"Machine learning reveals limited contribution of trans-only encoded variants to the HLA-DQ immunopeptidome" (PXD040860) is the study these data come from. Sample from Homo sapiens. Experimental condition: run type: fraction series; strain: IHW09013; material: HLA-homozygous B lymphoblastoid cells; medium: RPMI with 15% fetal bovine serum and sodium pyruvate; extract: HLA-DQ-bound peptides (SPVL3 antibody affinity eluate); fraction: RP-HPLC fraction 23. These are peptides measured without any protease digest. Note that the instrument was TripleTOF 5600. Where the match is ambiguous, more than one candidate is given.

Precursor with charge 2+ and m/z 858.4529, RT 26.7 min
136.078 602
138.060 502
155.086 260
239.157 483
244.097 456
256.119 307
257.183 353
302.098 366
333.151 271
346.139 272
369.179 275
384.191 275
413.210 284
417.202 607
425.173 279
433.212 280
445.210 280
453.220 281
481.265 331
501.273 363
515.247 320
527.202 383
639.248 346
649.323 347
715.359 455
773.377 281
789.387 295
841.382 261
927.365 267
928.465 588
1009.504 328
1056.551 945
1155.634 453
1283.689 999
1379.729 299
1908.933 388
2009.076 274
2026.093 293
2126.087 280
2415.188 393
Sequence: GDFLGAVKNVWQPER
Certainty: 0.90
Elemental formula: C78H118N22O22; Calculated monoisotopic mass: 1714.8791 Da; Error: +7.1 ppm; Explained intensity: 30%; Backbone bonds with an ion: 5 of 14; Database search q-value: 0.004; Protein: Epsilon-sarcoglycan (SGCE, O43556); Measured neutral mass: 1714.891 Da; Stretches of unproven order: G1-L4, G5-A6, N9-V10, W11-R15
Ions assigned: 715.359 -> y5 | 928.465 -> y7 | 1056.551 -> y8 | 1155.634 -> y9 | 1283.689 -> y11 | 433.212 -> b4 | 501.273 -> b10^2 | 384.191 -> y3-NH3 | 1379.729 -> y12-NH3